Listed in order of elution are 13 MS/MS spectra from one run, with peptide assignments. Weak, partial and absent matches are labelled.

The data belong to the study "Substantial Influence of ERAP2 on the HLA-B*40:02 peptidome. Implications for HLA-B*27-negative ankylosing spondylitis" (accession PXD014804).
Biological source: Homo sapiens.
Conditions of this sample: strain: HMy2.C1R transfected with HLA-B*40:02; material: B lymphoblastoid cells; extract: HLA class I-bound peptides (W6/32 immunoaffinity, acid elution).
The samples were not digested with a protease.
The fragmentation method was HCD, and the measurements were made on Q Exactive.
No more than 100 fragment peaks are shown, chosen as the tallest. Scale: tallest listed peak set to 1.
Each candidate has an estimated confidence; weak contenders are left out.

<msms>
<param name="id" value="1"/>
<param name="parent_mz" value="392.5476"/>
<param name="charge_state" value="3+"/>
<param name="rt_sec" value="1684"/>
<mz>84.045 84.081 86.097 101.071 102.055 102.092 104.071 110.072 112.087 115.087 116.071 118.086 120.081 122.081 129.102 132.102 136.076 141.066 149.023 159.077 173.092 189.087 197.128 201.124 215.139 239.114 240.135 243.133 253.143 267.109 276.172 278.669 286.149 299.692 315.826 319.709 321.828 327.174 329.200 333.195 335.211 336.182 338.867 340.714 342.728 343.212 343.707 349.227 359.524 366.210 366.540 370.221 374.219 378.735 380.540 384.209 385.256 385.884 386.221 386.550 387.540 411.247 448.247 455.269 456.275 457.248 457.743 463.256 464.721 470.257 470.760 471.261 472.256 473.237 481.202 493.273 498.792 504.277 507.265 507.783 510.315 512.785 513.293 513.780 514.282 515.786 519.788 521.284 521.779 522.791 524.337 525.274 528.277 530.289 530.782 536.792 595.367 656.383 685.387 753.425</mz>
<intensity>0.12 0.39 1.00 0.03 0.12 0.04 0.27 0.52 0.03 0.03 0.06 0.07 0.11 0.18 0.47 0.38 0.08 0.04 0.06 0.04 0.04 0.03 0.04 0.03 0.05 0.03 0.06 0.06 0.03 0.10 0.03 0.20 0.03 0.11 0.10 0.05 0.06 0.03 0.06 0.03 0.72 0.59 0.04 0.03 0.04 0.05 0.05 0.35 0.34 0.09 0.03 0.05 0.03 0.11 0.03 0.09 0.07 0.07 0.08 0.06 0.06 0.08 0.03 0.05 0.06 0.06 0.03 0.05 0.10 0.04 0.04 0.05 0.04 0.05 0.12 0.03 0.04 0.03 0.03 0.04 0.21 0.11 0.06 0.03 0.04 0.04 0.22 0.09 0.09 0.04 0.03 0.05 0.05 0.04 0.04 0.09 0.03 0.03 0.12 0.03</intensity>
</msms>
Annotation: 118.09 = y1 +V, 753.43 = y7, 455.27 = y8++ +R, 519.79 = y9++ +E, 267.11 = b2 +HE, 473.24 = b8++, 464.72 = b8-NH3++, 239.11 = a2, 84.05 = E-H2O immonium, 86.10 = L/I immonium, 102.06 = E immonium, 110.07 = H immonium, 112.09 = R-NH3 immonium
Proposed sequence: HERPPGRDIV (fairly confident)
Monoisotopic mass: 1174.6207 Da
Matched intensity: 23%
From protein: Apoptosis-stimulating of p53 protein 2 (TP53BP2, Q13625)

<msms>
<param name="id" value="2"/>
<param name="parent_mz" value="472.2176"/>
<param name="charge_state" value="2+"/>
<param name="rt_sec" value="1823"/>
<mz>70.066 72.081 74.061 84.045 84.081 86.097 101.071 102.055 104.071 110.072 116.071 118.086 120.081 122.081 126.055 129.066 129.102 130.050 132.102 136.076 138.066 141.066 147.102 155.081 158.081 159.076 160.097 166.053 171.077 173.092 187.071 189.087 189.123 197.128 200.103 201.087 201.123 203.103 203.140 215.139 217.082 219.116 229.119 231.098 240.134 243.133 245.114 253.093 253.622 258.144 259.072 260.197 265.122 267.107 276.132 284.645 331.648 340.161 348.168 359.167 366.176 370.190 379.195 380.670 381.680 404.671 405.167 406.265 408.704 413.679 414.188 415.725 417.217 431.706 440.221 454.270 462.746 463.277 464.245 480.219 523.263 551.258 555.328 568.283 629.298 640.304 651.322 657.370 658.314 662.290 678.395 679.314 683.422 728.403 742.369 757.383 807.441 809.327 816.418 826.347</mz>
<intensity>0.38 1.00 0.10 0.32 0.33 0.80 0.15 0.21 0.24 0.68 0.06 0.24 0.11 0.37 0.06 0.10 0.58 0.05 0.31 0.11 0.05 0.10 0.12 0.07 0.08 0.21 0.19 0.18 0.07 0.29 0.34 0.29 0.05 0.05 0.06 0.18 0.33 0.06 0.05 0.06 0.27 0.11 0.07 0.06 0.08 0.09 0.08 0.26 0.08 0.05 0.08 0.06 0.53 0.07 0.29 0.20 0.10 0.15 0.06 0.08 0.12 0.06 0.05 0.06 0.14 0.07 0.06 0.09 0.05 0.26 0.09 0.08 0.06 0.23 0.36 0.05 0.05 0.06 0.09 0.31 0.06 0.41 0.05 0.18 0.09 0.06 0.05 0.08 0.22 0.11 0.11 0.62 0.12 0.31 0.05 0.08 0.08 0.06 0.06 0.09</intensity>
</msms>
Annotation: 118.09 = y1 +V, 265.12 = y2 +M(ox), 253.09 = b2 +HD, 366.18 = b3 +I, 480.22 = b4 +N, 551.26 = b5 +A, 276.13 = b5++, 679.31 = b6 +Q, 340.16 = b6++, 826.35 = b7 +M(ox), 413.68 = b7++, 201.12 = y2-CH4SO, 742.37 = y7-CH4SO, 348.17 = b3-H2O, 662.29 = b6-NH3, 331.65 = b6-NH3++, 809.33 = b7-NH3, 404.67 = b7-H2O++, 405.17 = b7-NH3++, 523.26 = a5, 651.32 = a6, 440.22 = p-CH4SO++, 72.08 = V immonium, 84.05 = Q-NH3 immonium, 86.10 = L/I immonium, 101.07 = Q immonium, 110.07 = H immonium
Proposed sequence: HDINAQM(ox)V (fairly confident)
Monoisotopic mass: 942.4229 Da
Matched intensity: 44%
From protein: AP-2 complex subunit beta (AP2B1, P63010)

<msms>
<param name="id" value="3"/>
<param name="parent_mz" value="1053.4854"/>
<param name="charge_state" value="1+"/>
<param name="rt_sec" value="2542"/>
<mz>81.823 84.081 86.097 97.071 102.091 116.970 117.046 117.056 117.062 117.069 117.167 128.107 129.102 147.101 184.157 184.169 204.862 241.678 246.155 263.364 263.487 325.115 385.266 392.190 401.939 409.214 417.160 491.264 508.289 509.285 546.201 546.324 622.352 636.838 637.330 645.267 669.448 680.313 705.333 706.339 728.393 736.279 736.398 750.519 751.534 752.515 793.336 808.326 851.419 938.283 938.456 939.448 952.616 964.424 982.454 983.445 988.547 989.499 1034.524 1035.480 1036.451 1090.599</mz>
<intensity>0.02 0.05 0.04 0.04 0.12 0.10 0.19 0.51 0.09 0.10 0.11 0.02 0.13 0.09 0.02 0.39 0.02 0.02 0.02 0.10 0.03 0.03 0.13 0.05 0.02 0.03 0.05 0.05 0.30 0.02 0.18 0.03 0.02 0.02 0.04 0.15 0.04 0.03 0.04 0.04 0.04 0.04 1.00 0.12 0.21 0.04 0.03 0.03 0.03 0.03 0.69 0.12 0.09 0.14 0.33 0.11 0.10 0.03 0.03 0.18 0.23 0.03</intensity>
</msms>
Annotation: 246.16 = y2 +RA, 409.21 = y3 +Y, 508.29 = y4 +V, 637.33 = y5 +E, 736.40 = y6 +V, 851.42 = y7 +D, 938.46 = y8 +S, 417.16 = b4, 546.20 = b5 +E, 645.27 = b6 +V, 808.33 = b7 +Y, 964.42 = b8 +R, 491.26 = y4-NH3, 1035.48 = p-H2O, 1036.45 = p-NH3
Proposed sequence: DSDVEVYRA (confident)
Monoisotopic mass: 1052.4775 Da
Matched intensity: 44%
From protein: HLA class II histocompatibility antigen, DQ beta 1 chain (HLA-DQB1, P01920)

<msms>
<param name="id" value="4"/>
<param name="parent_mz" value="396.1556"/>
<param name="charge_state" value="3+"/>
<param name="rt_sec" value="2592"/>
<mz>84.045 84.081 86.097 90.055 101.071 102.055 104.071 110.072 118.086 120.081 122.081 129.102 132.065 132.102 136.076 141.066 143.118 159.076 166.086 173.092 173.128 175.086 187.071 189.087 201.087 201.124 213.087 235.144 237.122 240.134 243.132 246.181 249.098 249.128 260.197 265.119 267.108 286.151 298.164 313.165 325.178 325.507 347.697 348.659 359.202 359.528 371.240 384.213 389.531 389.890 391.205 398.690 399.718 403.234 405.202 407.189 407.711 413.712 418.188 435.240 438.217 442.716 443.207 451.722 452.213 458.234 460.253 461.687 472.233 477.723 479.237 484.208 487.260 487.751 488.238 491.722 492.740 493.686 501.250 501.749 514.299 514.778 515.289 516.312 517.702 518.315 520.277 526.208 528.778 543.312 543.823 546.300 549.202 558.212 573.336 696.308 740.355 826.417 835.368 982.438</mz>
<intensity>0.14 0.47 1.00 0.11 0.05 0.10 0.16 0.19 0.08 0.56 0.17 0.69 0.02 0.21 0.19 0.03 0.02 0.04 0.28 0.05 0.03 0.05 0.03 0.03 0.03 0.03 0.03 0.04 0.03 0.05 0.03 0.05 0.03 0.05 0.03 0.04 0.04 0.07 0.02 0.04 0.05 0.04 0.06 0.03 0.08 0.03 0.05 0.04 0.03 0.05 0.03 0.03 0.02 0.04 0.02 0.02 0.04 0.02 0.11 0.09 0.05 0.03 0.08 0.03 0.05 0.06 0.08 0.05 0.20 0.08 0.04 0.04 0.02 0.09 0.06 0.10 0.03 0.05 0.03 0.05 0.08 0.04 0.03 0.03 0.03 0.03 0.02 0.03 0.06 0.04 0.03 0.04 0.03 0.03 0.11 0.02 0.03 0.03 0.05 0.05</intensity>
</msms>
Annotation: none made
Proposed sequence: no confident match

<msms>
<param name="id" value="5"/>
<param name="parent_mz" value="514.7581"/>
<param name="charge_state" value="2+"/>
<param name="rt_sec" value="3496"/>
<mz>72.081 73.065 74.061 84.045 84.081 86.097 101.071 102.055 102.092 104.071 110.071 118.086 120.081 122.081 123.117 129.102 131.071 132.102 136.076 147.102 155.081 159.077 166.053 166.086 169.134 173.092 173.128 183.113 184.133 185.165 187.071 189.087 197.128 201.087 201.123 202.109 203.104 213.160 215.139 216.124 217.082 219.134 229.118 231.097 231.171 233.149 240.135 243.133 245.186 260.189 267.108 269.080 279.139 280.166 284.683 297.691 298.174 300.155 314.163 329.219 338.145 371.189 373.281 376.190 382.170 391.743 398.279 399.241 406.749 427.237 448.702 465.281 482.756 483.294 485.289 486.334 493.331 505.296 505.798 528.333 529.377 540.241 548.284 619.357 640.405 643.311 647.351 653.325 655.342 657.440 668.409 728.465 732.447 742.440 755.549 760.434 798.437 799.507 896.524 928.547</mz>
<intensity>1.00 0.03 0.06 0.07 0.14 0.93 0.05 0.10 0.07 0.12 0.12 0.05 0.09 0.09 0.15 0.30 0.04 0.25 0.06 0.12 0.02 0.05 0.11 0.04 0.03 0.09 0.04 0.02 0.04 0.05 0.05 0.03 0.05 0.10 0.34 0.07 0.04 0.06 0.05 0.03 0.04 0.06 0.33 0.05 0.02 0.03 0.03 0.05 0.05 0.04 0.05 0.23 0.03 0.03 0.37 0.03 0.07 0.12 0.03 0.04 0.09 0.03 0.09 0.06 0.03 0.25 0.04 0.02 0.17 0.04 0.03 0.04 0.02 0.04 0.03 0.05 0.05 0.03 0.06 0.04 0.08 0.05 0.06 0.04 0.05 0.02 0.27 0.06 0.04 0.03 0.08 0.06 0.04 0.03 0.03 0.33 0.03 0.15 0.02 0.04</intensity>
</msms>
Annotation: none made
Proposed sequence: no reliable match
Several fragments fit a peptide of similar m/z: VEAAQGVKIL, charge 2, m/z 514.31; its peaks: 132.10 = y1, 229.12 = b2, 245.19 = y2, 300.16 = b3, 373.28 = y3, 655.34 = b7, 728.47 = y7, 799.51 = y8, 896.52 = b9, 928.55 = y9

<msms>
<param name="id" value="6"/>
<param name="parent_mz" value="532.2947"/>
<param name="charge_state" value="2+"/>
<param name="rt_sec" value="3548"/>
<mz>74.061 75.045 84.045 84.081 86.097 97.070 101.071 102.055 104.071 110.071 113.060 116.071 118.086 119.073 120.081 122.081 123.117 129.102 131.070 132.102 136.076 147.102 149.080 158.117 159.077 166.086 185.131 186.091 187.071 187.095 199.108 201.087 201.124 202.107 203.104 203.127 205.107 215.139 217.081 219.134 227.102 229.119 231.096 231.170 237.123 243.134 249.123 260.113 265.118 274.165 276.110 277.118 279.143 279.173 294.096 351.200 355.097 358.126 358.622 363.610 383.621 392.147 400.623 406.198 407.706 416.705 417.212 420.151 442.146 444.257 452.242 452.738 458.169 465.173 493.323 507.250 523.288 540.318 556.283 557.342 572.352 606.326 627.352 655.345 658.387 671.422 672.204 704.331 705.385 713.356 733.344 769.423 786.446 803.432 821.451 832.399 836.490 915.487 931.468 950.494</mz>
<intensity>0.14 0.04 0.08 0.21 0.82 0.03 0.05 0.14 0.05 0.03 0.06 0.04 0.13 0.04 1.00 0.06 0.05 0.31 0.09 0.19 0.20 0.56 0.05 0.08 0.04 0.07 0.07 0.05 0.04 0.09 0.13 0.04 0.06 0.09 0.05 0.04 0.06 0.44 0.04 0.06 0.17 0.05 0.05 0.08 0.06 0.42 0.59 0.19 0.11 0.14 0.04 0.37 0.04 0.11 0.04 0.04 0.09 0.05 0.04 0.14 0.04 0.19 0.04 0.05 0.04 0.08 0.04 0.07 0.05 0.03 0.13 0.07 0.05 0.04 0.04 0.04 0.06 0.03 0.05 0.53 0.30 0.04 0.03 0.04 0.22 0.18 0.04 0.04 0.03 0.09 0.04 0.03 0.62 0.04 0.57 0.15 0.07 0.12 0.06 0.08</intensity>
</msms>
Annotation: 132.10 = y1 +L, 557.34 = y5, 279.17 = y5++, 658.39 = y6 +T, 821.45 = y7 +Y, 950.49 = y8 +E, 243.13 = b2 +LE, 406.20 = b3 +Y, 507.25 = b4 +T, 540.32 = y5-NH3, 803.43 = y7-H2O, 215.14 = a2, 523.29 = p-H2O++, 74.06 = T immonium, 84.05 = E-H2O immonium, 86.10 = L/I immonium, 102.06 = E immonium, 136.08 = Y immonium
Proposed sequence: LEYTPTARL (fairly confident)
Monoisotopic mass: 1062.5710 Da
Matched intensity: 32%
From protein: Glycogen synthase kinase-3 beta (GSK3B, P49841)
Likely also present: FEDVGRQVL, charge 2, m/z 531.78; its peaks: 231.17 = y2, 277.12 = b2, 392.15 = b3, 572.35 = y5, 671.42 = y6, 704.33 = b6, 786.45 = y7, 832.40 = b7, 915.49 = y8, 931.47 = b8

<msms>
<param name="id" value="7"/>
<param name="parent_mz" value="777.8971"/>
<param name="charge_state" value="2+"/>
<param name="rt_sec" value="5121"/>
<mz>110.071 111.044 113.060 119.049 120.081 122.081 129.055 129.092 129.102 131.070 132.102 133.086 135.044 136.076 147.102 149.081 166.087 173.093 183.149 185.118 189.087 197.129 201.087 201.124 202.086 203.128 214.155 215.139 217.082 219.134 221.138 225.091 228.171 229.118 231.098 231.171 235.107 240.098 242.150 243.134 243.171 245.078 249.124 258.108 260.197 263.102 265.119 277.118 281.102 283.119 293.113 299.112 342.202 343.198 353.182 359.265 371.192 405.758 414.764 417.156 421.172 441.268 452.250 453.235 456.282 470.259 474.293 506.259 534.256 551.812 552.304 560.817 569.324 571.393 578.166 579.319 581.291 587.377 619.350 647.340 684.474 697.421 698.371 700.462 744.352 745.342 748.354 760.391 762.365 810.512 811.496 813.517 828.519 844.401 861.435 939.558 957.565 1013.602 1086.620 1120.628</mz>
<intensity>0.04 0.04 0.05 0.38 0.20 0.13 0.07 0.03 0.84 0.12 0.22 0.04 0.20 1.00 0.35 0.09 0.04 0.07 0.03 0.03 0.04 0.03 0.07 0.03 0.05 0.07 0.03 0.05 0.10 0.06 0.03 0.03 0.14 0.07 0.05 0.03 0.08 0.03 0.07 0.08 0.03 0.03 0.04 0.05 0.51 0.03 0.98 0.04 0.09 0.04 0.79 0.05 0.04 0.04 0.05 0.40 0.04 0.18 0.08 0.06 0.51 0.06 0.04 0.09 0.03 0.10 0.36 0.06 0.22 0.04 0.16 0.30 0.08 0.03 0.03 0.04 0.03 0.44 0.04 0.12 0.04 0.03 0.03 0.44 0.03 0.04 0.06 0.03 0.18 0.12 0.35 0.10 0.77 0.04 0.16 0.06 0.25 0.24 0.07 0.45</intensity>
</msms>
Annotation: none made
Proposed sequence: none found

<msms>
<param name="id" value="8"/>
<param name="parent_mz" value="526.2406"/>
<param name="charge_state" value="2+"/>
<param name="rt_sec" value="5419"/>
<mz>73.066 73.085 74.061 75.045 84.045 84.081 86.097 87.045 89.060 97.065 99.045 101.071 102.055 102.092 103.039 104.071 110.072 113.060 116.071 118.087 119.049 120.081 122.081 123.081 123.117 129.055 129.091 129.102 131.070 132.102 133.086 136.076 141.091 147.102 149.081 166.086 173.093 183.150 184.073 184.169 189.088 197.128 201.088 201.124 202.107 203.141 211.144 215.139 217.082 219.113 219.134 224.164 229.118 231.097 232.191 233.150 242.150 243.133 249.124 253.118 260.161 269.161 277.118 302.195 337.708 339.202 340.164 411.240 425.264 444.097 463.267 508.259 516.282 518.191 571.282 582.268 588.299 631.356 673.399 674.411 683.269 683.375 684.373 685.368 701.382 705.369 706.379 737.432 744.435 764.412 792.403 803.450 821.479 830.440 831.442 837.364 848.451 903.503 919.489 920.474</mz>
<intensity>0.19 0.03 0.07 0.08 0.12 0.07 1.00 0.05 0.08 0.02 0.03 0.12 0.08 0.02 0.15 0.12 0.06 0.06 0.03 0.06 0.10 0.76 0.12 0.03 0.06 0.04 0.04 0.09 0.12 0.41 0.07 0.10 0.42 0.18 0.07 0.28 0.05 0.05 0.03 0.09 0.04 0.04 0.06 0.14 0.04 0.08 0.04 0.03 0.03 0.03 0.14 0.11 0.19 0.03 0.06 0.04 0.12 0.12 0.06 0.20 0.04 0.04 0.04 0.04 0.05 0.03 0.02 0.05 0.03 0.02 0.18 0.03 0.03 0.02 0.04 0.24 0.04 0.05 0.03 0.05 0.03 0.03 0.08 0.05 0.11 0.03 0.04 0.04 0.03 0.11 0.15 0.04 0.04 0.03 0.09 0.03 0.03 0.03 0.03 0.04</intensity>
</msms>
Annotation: none made
Proposed sequence: no peptide assigned

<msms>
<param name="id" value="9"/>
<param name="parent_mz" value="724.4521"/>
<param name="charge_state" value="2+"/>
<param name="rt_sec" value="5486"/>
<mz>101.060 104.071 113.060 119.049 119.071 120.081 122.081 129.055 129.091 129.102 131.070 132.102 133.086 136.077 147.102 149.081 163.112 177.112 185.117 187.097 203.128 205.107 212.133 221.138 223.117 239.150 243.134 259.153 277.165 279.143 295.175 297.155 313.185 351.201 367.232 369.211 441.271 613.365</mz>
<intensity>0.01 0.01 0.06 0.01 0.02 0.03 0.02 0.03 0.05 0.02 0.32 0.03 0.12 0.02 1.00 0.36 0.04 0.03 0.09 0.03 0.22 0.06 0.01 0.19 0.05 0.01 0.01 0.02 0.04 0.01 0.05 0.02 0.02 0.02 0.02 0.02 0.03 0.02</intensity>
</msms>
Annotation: none made
Proposed sequence: no confident match

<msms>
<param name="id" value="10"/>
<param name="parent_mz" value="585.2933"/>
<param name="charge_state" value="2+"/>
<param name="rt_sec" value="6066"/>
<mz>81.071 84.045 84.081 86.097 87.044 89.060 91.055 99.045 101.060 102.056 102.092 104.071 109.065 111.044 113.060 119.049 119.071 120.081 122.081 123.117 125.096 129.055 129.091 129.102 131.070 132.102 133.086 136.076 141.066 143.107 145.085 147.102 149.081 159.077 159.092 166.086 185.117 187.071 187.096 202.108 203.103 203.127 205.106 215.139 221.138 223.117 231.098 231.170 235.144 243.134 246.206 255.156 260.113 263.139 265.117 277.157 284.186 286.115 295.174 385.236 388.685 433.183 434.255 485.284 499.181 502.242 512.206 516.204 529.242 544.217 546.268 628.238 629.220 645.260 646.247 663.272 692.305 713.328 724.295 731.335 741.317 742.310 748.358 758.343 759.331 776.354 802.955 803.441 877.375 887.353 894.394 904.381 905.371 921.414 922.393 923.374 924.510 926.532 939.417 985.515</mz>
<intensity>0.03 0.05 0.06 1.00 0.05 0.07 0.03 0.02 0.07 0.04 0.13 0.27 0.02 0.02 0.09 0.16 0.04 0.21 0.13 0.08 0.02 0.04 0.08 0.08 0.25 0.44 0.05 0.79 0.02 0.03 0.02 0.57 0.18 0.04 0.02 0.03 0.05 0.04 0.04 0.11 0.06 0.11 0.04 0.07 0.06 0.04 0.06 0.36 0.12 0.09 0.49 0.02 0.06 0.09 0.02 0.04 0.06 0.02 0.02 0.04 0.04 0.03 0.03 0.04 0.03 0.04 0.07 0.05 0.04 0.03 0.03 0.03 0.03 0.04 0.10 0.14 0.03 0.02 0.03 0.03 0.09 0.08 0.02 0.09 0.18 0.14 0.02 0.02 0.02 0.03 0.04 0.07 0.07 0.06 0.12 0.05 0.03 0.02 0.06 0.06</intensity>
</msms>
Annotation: 132.10 = y1 +L, 231.17 = y2 +V, 231.10 = b2 +TE, 516.20 = b5 +NGN, 663.27 = b6 +F, 776.35 = b7 +L, 939.42 = b8 +Y, 499.18 = b5-NH3, 645.26 = b6-H2O, 646.25 = b6-NH3, 758.34 = b7-H2O, 759.33 = b7-NH3, 921.41 = b8-H2O, 922.39 = b8-NH3, 203.10 = a2, 748.36 = a7, 235.14 = YV-CO internal, 263.14 = YV internal, 277.16 = LY internal, 286.12 = NGN internal, 433.18 = NGNF internal, 84.05 = E-H2O immonium, 86.10 = L/I immonium, 102.06 = E immonium, 120.08 = F immonium, 136.08 = Y immonium
Proposed sequence: TENGNFLYVL (fairly confident)
Monoisotopic mass: 1168.5764 Da
Matched intensity: 46%
From protein: BLOC-3 complex member HPS1 (HPS1, Q92902)

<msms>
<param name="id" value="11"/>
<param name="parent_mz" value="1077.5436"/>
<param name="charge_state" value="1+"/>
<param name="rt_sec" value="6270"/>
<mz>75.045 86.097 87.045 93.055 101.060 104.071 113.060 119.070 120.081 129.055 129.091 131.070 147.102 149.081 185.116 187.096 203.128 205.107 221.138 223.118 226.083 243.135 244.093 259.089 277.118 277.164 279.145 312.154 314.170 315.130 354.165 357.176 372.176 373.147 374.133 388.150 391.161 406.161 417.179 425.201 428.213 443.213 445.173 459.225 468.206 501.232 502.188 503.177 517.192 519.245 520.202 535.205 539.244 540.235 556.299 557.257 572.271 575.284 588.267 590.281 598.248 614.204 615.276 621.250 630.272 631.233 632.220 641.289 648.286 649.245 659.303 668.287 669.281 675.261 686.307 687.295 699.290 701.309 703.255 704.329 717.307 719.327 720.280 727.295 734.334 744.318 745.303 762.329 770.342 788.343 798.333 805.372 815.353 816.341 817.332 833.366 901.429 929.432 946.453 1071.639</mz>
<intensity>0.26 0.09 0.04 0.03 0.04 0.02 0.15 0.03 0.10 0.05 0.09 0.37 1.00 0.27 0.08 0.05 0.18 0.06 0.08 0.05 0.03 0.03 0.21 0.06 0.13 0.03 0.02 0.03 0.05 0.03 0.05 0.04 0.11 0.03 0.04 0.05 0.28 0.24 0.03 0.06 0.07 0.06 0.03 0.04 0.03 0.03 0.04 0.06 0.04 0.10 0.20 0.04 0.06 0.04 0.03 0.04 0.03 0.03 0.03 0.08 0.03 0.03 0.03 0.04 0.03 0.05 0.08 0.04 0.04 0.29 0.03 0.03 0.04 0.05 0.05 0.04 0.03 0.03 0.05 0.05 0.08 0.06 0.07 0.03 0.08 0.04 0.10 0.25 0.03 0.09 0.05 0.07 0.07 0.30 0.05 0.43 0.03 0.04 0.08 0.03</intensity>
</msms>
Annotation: 244.09 = b2 +NE, 391.16 = b3 +F, 520.20 = b4 +E, 649.25 = b5 +E, 762.33 = b6 +L, 833.37 = b7 +A, 946.45 = b8 +I, 502.19 = b4-H2O, 503.18 = b4-NH3, 631.23 = b5-H2O, 632.22 = b5-NH3, 744.32 = b6-H2O, 745.30 = b6-NH3, 815.35 = b7-H2O, 816.34 = b7-NH3, 929.43 = b8-NH3, 621.25 = a5, 734.33 = a6, 805.37 = a7, 314.17 = ELA internal, 354.17 = EEL-H2O internal, 372.18 = EEL internal, 388.15 = EFE-H2O internal, 406.16 = EFE internal, 443.21 = EELA internal, 519.25 = FEEL internal, 535.21 = EFEE internal, 86.10 = L/I immonium, 120.08 = F immonium
Proposed sequence: NEFEELAIL (confident)
Monoisotopic mass: 1076.5390 Da
Matched intensity: 41%
From protein: Eukaryotic translation initiation factor 2-alpha kinase 1 (EIF2AK1, Q9BQI3)

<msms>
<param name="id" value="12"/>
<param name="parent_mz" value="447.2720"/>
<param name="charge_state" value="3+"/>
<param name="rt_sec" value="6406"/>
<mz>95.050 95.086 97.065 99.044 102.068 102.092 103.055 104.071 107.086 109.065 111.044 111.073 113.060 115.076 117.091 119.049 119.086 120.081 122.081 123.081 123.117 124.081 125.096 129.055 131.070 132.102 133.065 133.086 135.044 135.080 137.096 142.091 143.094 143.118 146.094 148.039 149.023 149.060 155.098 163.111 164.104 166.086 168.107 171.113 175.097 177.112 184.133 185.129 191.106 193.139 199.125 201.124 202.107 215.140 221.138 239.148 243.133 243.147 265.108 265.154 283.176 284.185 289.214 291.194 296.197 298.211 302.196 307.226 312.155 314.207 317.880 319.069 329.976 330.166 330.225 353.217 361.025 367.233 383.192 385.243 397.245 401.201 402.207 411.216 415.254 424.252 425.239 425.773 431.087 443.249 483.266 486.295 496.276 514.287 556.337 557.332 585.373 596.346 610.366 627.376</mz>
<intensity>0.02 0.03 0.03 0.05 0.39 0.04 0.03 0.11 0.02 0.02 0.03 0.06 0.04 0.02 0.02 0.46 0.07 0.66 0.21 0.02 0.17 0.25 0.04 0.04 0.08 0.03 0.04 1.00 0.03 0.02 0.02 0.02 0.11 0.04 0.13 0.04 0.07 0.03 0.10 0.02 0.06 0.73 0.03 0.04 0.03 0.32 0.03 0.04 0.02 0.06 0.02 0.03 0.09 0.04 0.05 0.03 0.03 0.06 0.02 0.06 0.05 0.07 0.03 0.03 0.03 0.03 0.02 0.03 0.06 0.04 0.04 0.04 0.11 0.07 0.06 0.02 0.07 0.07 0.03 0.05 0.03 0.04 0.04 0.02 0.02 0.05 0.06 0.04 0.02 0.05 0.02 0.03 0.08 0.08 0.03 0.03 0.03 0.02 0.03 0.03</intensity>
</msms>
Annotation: none made
Proposed sequence: unknown

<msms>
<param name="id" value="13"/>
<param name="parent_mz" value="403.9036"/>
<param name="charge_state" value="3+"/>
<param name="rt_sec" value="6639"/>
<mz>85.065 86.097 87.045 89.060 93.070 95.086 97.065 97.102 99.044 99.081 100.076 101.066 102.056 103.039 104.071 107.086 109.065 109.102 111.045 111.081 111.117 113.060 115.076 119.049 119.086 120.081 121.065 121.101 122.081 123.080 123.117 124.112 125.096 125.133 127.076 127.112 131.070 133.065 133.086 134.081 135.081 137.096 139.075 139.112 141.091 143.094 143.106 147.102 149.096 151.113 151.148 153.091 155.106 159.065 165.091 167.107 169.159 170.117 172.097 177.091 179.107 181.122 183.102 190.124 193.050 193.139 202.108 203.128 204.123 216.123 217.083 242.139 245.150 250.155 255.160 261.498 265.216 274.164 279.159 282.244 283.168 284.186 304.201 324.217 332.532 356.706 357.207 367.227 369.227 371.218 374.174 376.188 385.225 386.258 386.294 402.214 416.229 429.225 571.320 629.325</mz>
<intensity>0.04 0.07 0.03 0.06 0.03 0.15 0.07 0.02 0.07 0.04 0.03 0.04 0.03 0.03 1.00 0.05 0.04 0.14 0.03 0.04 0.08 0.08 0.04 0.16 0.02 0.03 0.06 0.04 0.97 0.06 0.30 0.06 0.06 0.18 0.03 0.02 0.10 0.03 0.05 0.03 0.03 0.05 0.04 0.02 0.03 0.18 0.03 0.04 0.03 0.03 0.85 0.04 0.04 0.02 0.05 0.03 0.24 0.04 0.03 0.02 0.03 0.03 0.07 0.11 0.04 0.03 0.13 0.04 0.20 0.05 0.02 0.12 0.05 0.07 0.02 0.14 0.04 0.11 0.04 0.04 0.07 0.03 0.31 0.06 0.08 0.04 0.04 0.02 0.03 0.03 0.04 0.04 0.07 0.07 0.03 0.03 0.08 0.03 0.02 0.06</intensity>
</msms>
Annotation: none made
Proposed sequence: unassigned